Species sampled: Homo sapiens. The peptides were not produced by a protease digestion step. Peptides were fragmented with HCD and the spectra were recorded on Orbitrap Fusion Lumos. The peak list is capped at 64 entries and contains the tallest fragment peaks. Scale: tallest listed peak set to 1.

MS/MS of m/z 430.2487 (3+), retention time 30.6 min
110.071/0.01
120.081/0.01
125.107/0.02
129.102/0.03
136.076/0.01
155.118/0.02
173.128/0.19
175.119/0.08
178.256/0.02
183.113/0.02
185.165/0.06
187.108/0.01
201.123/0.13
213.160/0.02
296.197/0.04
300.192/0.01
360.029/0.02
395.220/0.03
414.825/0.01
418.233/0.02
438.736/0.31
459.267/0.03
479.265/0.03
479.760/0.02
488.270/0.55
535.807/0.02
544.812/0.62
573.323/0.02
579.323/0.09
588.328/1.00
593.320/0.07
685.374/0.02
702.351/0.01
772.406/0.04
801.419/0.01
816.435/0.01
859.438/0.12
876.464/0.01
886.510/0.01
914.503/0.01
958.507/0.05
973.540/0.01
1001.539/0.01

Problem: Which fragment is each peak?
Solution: 173.128 a2, 175.119 y1, 183.113 b2-H2O, 185.165 internal IV-CO, 187.108 internal VS, 201.123 b2, 213.160 internal IV, 296.197 b3-H2O, 300.192 internal SIV, 395.220 y7++, 438.736 y8++, 459.267 y4, 479.265 y9-H2O++, 479.760 y9-NH3++, 488.270 y9++, 535.807 y10-H2O++, 544.812 y10++, 579.323 y11-H2O++, 588.328 y11++, 685.374 y6-NH3, 772.406 y7-NH3, 859.438 y8-NH3, 876.464 y8, 958.507 y9-NH3

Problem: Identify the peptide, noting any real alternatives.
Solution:
1. LSIVSSSRGQVR: 99%

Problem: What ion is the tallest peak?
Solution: m/z 588.328 is labelled y11++, which refers to the last 11 residues (SIVSSSRGQVR), charge 2+.

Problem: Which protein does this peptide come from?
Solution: Complement C1q subcomponent subunit A (C1QA, P02745), residues 173 to 184.

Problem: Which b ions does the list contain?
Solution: b2.

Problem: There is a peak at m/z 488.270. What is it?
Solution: m/z 488.270: y9++, the last 9 residues (VSSSRGQVR), charge 2+.